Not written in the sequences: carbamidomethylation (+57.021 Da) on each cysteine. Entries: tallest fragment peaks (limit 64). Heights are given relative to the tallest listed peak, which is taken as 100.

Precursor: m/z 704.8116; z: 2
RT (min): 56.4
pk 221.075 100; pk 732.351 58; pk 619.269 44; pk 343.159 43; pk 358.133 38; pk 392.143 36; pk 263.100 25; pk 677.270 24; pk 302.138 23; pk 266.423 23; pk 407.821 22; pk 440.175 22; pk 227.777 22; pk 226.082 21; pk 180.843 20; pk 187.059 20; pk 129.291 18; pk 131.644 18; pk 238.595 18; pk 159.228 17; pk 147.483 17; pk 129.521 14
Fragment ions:
221.075: y2
263.100: internal-DF
343.159: b4
358.133: internal-NNE
392.143: internal-DFE
619.269: b6
677.270: y6
732.351: b7
Candidate sequences:
1) AGVDFEIVNNESD	fairly high
Mods: none; Molecular formula: C59H89N15O25; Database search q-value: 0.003; Measured neutral mass: 1407.609 Da; Peptide ends: one end was not made by the enzyme; Order not fixed by the main ion series: A1-D4, F5-E6, V8-E11, S12-D13

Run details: The peptides come from proteins digested with trypsin. Instrument and fragmentation method: Orbitrap Fusion Lumos, HCD.